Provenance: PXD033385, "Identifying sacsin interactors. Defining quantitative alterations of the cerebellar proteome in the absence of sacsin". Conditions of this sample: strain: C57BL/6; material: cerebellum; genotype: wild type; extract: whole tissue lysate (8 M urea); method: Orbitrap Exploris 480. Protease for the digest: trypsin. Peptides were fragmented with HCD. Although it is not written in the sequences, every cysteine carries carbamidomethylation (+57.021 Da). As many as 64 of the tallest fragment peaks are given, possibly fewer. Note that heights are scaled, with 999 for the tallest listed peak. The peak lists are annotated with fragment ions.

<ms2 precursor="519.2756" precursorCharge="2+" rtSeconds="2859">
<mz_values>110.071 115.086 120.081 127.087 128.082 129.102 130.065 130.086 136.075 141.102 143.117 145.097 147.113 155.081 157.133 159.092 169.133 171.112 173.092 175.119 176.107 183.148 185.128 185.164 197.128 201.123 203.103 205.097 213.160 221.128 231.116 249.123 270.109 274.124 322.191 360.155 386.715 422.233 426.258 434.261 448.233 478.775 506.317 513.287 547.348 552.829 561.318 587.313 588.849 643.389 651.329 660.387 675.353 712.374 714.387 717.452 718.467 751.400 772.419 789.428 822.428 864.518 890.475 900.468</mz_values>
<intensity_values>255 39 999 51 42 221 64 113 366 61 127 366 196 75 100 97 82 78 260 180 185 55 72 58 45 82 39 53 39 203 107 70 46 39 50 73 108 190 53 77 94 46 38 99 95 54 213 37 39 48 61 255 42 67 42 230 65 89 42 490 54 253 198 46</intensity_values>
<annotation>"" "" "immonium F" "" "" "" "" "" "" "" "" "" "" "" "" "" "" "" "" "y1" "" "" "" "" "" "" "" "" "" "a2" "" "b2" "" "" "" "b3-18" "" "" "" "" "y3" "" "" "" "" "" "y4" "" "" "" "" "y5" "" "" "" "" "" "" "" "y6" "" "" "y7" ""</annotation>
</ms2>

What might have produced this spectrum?
FTEVLCLR, 0.99

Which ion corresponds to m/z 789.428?
That peak, m/z 789.428, is y6: the last 6 residues (EVLCLR), charge 1+.